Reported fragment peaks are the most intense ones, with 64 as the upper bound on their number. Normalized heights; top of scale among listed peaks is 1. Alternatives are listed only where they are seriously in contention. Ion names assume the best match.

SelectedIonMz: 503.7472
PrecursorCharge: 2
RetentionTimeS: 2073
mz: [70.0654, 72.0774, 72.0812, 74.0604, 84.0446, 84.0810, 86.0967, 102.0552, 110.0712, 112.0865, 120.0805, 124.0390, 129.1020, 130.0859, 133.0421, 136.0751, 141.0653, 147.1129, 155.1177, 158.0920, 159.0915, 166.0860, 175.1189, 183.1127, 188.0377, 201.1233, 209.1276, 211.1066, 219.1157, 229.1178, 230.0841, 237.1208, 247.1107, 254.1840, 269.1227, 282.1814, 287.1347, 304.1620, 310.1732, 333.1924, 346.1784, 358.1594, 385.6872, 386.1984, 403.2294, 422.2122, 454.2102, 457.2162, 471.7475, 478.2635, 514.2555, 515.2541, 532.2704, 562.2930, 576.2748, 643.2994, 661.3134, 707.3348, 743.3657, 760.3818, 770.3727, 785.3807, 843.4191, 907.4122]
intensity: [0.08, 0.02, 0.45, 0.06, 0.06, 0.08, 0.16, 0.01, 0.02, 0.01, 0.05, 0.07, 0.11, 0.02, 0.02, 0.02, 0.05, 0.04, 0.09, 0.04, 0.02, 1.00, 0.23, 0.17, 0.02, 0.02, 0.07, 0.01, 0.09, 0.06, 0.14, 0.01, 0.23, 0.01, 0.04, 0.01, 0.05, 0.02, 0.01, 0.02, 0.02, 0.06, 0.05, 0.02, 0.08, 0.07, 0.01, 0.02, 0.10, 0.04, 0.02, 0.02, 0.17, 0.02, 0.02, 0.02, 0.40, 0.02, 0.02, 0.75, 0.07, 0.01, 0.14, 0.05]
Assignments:
- 175.1189: y1 +R
- 304.1620: y2 +E
- 403.2294: y3 +V
- 532.2704: y4 +E
- 661.3134: y5 +E
- 760.3818: y6 +V
- 907.4122: y7 +M[Oxidation]
- 454.2102: y7²⁺
- 247.1107: b2 +VM[Oxidation]
- 346.1784: b3 +V
- 158.0920: y1-NH3
- 287.1347: y2-NH3
- 386.1984: y3-NH3
- 514.2555: y4-H2O
- 643.2994: y5-H2O
- 843.4191: y7-CH4SO
- 422.2122: y7-CH4SO²⁺
- 183.1127: b2-CH4SO
- 282.1814: b3-CH4SO
- 219.1157: a2
- 471.7475: parent-CH4SO²⁺
- 201.1233: VE-CO internal
- 211.1066: VE-H2O internal
- 229.1178: VE internal
- 358.1594: VEE internal
- 72.0812: imm V
- 84.0446: imm E-H2O
- 102.0552: imm E
- 112.0865: imm R-NH3
Top candidate: VM[Oxidation]VEEVER [very high, 99%]
Precursor mass error: -0.2 ppm
Cleavages seen: 7 of 7
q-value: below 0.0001
Observed mass: 1005.480 Da
Order not shown by the fragments: none

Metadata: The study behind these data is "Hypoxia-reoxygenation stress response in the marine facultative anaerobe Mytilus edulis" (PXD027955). The sample was obtained from Mytilus edulis. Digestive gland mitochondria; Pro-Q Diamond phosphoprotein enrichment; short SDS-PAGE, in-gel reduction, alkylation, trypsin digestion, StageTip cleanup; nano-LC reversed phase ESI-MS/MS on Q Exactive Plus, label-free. Sample conditions: material: digestive gland mitochondria; extract: phosphoprotein enrichment; treatment: normoxic control. Peptides were produced with trypsin as the protease.